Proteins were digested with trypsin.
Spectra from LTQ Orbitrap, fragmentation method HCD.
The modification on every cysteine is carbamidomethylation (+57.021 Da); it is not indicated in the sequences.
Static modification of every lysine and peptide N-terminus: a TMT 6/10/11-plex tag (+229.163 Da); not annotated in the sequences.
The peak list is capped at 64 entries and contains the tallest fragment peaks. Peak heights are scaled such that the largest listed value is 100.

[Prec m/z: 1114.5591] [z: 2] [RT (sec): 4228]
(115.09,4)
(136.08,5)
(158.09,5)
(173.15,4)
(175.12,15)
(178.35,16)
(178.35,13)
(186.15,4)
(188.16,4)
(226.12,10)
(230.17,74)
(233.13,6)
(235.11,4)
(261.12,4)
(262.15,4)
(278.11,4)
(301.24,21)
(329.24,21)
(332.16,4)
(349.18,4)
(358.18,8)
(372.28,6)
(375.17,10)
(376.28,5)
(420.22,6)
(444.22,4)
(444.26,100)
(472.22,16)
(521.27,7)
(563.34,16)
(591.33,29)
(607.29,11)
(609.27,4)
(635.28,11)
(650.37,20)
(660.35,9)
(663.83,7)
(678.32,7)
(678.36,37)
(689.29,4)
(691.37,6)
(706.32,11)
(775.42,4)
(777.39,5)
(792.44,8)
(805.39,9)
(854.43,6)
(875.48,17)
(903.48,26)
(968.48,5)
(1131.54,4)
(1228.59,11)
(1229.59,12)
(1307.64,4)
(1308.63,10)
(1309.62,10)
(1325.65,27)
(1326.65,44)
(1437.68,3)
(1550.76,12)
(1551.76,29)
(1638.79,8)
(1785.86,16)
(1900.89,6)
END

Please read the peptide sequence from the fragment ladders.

The uncharged mass of the precursor at m/z 1114.5591 (2+) is 2227.104 Da.

y ions in order from the C-terminus, measured from water plus a proton (19.018):
y1 175.12: +156.10 = R
y2 262.15: +87.03 = S
y3 349.18: +87.03 = S
y4 420.22: +71.04 = A
y5 521.27: +101.05 = T
y7 691.37: +170.10 = maybe A + V, or G + L/I; order not shown
y8 854.43: +163.06 = Y
y9 968.48: +114.05 = N
y10 1131.54: +163.06 = Y
y11 1228.59: +97.05 = P
y12 1325.65: +97.06 = P
y14 1550.76: +225.11 = maybe P + Q; order not shown
From the end of the y ladder to the whole peptide (MH+): 677.35 = residues not identified by this step

b ions: N-terminus first, starting mass one proton (1.007):
b1 329.24: +328.23 = V with the terminal +229.16
b2 444.26: +115.02 = D
b3 591.33: +147.07 = F
b4 678.36: +87.03 = S
b5 775.42: +97.06 = P
b6 903.48: +128.06 = Q

That gives VDFSPQPPYNY(170.10 Da)TASSR; these steps do not settle the rest.

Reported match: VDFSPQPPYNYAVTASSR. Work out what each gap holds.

- AV: calculated 170.106, observed 170.10
Total: 2227.111 Da calculated, 2227.104 Da from the precursor.

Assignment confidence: high
Peak labels:
175.12	y1
262.15	y2
349.18	y3
420.22	y4
521.27	y5
691.37	y7
854.43	y8
968.48	y9
1131.54	y10
1228.59	y11
1325.65	y12
1550.76	y14
329.24	b1
444.26	b2
591.33	b3
678.36	b4
775.42	b5
903.48	b6
158.09	y1-NH3
332.16	y3-NH3
1307.64	y12-H2O
1308.63	y12-NH3
660.35	b4-H2O
301.24	a1
563.34	a3
650.37	a4
875.48	a6
226.12	internal-PQ
233.13	internal-PY-CO
235.11	internal-FS
261.12	internal-PY
278.11	internal-YN
358.18	internal-PPY
375.17	internal-PYN
472.22	internal-PPYN
609.27	internal-PYNYA
635.28	internal-PPYNY
706.32	internal-PPYNYA
136.08	immonium Y
230.17	intact tag
1229.59	y11+i
1309.62	y12-NH3+i